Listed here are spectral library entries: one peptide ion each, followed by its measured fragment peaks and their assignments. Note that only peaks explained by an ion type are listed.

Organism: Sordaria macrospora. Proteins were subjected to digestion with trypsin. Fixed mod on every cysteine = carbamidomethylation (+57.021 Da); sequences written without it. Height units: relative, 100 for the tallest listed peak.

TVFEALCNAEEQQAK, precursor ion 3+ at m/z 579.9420
120.079: I = 26 <imm(F)>
130.085: I = 12 <y1-NH3>
133.043: I = 24 <imm(C(cam))>
147.113: I = 28 <y1>
173.128: I = 100 <a2>
201.123: I = 34 <b2>
218.150: I = 12 <y2>
328.199: I = 6 <y3-H2O>
329.181: I = 12 <y3-NH3>
346.208: I = 10 <y3>
348.155: I = 42 <int FEA>
456.256: I = 9 <y4-H2O>
457.243: I = 13 <y4-NH3>
474.267: I = 8 <y4>
530.262: I = 19 <b5-H2O>
548.268: I = 16 <b5>
585.298: I = 8 <y5-H2O>
603.309: I = 35 <y5>
643.340: I = 9 <b6-H2O>
661.350: I = 10 <b6>
714.335: I = 8 <y6-H2O>
732.351: I = 57 <y6>
803.390: I = 31 <y7>
900.397: I = 14 <y8-NH3>
917.428: I = 26 <y8>
1060.426: I = 12 <y9-NH3>
1077.461: I = 19 <y9>
1190.536: I = 5 <y10>
Conf.: 0.99

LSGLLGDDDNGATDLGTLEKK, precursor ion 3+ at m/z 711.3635
147.110: I = 18 <y1>
159.076: I = 17 <int GT>
171.113: I = 9 <int GL>
173.128: I = 35 <a2>
201.123: I = 36 <b2>
215.139: I = 9 <int TL>
227.173: I = 7 <int LL>
229.119: I = 7 <int DL>
240.134: I = 100 <b3-H2O>
243.134: I = 21 <int LE>
258.145: I = 88 <b3>
275.207: I = 31 <y2>
343.234: I = 62 <a4>
353.215: I = 8 <b4-H2O>
371.229: I = 34 <b4>
484.313: I = 10 <b5>
517.335: I = 10 <y4>
618.382: I = 10 <y5>
623.829: I = 8 <y12 2+>
675.405: I = 52 <y6>
738.855: I = 17 <y14 2+>
788.489: I = 60 <y7>
815.878: I = 7 <y16-H2O 2+>
816.369: I = 13 <y16-NH3 2+>
824.884: I = 65 <y16 2+>
872.414: I = 12 <y17-H2O 2+>
881.425: I = 60 <y17 2+>
903.497: I = 28 <y8>
966.472: I = 32 <y19 2+>
1001.487: I = 7 <y20-NH3 2+>
1004.564: I = 73 <y9>
1009.991: I = 10 <y20 2+>
1057.469: I = 8 <b11>
1075.602: I = 15 <y10>
1132.616: I = 50 <y11>
1246.643: I = 31 <y12>
1361.685: I = 7 <y13>
1648.761: I = 12 <y16>
Conf.: 0.99

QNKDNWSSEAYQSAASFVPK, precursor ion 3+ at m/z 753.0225
177.102: I = 3 <b3-H2O 2+>
199.071: I = 6 <int SE-H2O>
217.082: I = 11 <int SE>
226.155: I = 14 <y2-H2O>
235.109: I = 8 <b4-NH3 2+>
243.108: I = 4 <b2>
244.165: I = 100 <y2>
288.121: I = 11 <int SEA>
292.128: I = 14 <b5-NH3 2+>
343.234: I = 12 <y3>
358.174: I = 3 <int NKD>
428.190: I = 4 <b7-H2O 2+>
490.300: I = 4 <y4>
572.247: I = 3 <b10-NH3 2+>
577.331: I = 13 <y5>
583.248: I = 5 <b5-NH3>
600.278: I = 3 <b5>
648.375: I = 27 <y6>
719.405: I = 23 <y7>
769.331: I = 10 <b6-NH3>
786.349: I = 3 <b6>
806.441: I = 87 <y8>
856.368: I = 14 <b7-NH3>
916.492: I = 8 <y9-H2O>
917.482: I = 20 <y9-NH3>
934.494: I = 41 <y9>
1072.435: I = 4 <b9-NH3>
1097.563: I = 34 <y10>
1143.469: I = 18 <b10-NH3>
1160.491: I = 7 <b10>
1168.608: I = 5 <y11>
Conf.: 0.99